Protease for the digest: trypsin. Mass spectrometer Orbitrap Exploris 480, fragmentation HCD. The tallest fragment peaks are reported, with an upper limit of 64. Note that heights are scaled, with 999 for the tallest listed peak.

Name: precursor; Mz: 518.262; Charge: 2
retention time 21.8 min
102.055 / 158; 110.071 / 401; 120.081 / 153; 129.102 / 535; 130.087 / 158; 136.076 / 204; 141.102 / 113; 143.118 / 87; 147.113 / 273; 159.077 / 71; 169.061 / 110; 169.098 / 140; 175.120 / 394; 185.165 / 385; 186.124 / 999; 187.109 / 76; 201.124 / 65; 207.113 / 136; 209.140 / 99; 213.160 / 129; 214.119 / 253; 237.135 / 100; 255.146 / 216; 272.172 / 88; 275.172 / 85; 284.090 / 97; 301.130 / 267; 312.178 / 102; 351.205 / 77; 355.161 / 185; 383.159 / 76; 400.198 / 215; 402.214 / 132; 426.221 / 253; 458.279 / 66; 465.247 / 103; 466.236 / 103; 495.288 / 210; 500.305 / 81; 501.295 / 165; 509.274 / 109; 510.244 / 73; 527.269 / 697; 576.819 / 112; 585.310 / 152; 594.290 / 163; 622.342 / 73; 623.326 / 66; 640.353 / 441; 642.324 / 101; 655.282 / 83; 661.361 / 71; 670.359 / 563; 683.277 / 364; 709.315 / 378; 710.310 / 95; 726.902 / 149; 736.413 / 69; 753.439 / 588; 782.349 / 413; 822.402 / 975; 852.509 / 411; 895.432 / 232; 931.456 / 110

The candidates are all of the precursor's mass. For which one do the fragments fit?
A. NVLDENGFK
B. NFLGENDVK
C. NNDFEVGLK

(A)
Compare the matched b and y ions: 8 for A, 1 for B and 1 for C.

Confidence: secure, 99%
Peaks accounted for: 147.113 is y1, 351.205 is y3, 465.247 is y4, 594.290 is y5, 709.315 is y6, 355.161 is y6++, 822.402 is y7, 214.119 is b2, 129.102 is y1-H2O, 130.087 is y1-NH3, 186.124 is a2, 102.055 is imm E, 120.081 is imm F
Further peaks fit a co-eluting peptide: EGDVYHVLLTNHR [z=3] - 175.120 is y1, 312.178 is y2, 426.221 is y3, 527.269 is y4, 640.353 is y5, 753.439 is y6, 852.509 is y7